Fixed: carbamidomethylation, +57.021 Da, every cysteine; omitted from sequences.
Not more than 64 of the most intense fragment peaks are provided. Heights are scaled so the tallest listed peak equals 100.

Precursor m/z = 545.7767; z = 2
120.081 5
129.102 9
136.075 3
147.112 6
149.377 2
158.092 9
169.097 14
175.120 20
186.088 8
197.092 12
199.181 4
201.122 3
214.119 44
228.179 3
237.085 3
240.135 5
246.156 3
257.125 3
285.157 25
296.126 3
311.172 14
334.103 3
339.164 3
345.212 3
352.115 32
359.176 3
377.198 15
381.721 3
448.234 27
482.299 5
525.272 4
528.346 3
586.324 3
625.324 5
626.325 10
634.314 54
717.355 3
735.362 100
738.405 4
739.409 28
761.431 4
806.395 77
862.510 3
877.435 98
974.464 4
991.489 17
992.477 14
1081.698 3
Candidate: VNAATWAMAR 99%
Chemical formula: C47H75N15O13S | Cleavages seen: 8 of 9 | Precursor neutral mass: 1089.539 Da | Order not fixed by the main ion series: V1-N2
Fragment matches: 158.092 (y1-NH3) | 175.120 (y1) | 186.088 (int NA) | 197.092 (b2-NH3) | 214.119 (b2) | 246.156 (y2) | 257.125 (int NAA) | 285.157 (b3) | 339.164 (b4-NH3) | 359.176 (y6-H2O^2) | 377.198 (y3) | 448.234 (y4) | 634.314 (y5) | 717.355 (y6-H2O) | 735.362 (y6) | 806.395 (y7) | 877.435 (y8)

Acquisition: The study covers Spodoptera frugiperda and Trichoplusia ni. Cleaved with trypsin. These are deconvoluted peaks, so an ion of higher charge, the precursor included, can appear at its 1+ m/z.